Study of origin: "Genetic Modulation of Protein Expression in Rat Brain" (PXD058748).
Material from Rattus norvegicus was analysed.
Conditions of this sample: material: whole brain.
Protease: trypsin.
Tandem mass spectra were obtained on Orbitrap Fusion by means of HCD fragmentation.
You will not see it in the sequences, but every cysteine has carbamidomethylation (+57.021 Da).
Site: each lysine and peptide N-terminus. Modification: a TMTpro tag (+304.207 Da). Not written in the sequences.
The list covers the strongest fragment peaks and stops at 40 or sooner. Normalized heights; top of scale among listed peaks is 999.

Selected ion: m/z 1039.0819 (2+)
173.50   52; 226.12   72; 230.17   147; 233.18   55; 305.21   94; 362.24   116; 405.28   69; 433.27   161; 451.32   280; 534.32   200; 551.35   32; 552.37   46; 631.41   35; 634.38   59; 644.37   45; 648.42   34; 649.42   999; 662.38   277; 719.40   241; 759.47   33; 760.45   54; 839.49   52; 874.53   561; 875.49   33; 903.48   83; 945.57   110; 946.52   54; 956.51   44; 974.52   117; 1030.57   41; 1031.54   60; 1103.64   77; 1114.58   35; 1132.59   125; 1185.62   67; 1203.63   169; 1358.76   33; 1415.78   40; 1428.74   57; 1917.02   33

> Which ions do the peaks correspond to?
451.32 -> y1 +K, 552.37 -> y2 +T, 649.42 -> y3 +P, 874.53 -> y5 +PQ, 945.57 -> y6 +A, 1103.64 -> y8 +GT, 1358.76 -> y11 +PSA, 1415.78 -> y12 +G, 362.24 -> b1 +G, 433.27 -> b2 +A, 534.32 -> b3 +T, 662.38 -> b4 +Q, 719.40 -> b5 +G, 903.48 -> b7 +PS, 974.52 -> b8 +A, 1031.54 -> b9 +G, 1132.59 -> b10 +T, 1203.63 -> b11 +A, 1428.74 -> b13 +PQ, 631.41 -> y3-H2O, 759.47 -> y4-H2O, 760.45 -> y4-NH3, 644.37 -> b4-H2O, 956.51 -> b8-H2O, 1114.58 -> b10-H2O, 1185.62 -> b11-H2O, 405.28 -> a2, 634.38 -> a4, 875.49 -> a7, 946.52 -> a8, 1030.57 -> precursor-NH3++, 226.12 -> PQ internal, 305.21 -> cleaved tag

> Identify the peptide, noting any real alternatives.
{"GATQGPSAGTAPQPTK": "99%"}